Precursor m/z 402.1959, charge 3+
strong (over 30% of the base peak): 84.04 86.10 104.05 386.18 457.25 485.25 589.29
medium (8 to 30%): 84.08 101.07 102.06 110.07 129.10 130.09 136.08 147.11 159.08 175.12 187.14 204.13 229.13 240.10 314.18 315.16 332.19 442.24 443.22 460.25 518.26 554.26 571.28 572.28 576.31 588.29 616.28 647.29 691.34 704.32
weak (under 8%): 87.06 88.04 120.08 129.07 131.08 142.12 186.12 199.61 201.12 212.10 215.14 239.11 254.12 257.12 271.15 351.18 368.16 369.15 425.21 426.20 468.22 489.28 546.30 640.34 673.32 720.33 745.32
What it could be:
1. NRDVMEQQGK (near certain)
Modified residues: none; Elemental formula: C47H81N17O18S; Calculated mass: 1203.5666 Da; Precursor mass error: -0.6 ppm; Bonds covered: 8 of 9; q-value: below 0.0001; Species: Saccharomyces cerevisiae; Precursor neutral mass: 1203.566 Da; Order taken from the database: N1-R2
What each peak is: 485.25 -> b4; 104.05 -> imm M; 386.18 -> b3; 589.29 -> y5; 457.25 -> a4; 84.04 -> imm E-H2O; 571.28 -> y5-H2O; 102.06 -> imm E; 129.10 -> y1-H2O; 616.28 -> b5; 443.22 -> y4-NH3; 84.08 -> imm K-NH3; 315.16 -> y3-NH3; 204.13 -> y2; 332.19 -> y3; 314.18 -> y3-H2O; 101.07 -> imm Q; 147.11 -> y1; 229.13 -> QQ-CO internal; 442.24 -> y4-H2O; 460.25 -> y4; 588.29 -> a5; 130.09 -> y1-NH3; 720.33 -> y6; 468.22 -> b4-NH3; 87.06 -> a1; 369.15 -> b3-NH3; 745.32 -> b6; 271.15 -> b2; 88.04 -> imm D; 254.12 -> b2-NH3; 257.12 -> QQ internal; 186.12 -> y2-H2O

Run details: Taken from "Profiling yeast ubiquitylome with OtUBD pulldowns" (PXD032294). The sample derives from Saccharomyces cerevisiae. The digestion used trypsin. Instrument for these spectra: Q Exactive.